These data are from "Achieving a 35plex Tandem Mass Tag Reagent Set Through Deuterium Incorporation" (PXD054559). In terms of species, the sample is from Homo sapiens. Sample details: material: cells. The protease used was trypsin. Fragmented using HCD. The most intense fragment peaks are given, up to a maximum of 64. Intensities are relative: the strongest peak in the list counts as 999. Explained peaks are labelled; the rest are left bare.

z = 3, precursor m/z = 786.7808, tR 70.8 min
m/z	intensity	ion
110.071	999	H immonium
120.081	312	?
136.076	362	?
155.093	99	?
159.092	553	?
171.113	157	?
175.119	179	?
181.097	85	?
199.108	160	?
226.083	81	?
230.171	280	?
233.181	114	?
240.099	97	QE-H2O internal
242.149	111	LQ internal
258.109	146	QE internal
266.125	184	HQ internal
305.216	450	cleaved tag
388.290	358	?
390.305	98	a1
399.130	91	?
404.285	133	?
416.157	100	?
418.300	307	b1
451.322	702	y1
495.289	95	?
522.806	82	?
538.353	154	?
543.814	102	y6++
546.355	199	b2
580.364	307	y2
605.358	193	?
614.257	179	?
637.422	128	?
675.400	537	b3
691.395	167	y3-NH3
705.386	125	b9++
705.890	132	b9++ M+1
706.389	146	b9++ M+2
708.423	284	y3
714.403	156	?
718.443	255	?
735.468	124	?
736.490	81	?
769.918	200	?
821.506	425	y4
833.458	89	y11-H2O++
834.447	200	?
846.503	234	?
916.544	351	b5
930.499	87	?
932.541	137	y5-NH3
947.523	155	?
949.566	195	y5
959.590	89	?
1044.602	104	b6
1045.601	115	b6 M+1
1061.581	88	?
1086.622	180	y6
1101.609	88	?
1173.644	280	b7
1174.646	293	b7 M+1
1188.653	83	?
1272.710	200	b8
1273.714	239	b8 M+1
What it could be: {"[+304.2071]-IQELQQEVHQLQEK[+304.2071]": 0.99}
Modified residues: a TMTpro tag on the N-terminus and a TMTpro tag on K14
Calculated mass: 2357.3200 Da
Cleavages seen: 12 of 13
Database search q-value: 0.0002
From protein: Centrosomal protein of 135 kDa (CEP135, Q66GS9)
Location: 206-219
Organism: Homo sapiens
Measured neutral mass: 2357.321 Da
Order not fixed by the main ion series: L4-Q5